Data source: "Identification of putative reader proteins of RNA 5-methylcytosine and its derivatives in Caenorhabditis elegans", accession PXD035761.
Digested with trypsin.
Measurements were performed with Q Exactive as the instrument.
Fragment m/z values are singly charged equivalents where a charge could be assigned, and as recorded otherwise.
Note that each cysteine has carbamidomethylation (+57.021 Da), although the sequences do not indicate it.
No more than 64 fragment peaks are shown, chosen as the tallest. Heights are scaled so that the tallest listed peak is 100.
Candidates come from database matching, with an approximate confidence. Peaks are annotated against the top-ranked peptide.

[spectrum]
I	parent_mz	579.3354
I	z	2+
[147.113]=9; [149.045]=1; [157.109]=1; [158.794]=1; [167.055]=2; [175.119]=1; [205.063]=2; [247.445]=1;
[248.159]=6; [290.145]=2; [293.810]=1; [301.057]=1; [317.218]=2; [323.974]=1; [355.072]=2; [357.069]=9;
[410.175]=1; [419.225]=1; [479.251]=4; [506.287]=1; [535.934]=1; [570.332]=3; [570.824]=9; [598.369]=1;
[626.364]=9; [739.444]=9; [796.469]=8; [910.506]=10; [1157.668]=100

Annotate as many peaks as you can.
147.113 = y1 +K, 248.159 = y2 +T, 419.225 = y4 +GN, 626.364 = b5, 739.444 = b6 +L, 796.469 = b7 +G, 910.506 = b8 +N, 506.287 = b9^2 +T, 598.369 = a5, 570.332 = prec-H2O^2, 570.824 = prec-NH3^2, 1157.668 = prec

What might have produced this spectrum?
* RVEQLLGNTK, near certain, 99%

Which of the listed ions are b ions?
b5, b6, b7, b8 and b9.

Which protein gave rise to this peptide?
Acyl-CoA dehydrogenase family member 11 (acdh-11, Q9XWZ2), residues 491 to 500.

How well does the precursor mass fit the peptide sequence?
Calc. m/z 579.3355, error -0.1 ppm.

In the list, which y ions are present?
y1, y2 and y4.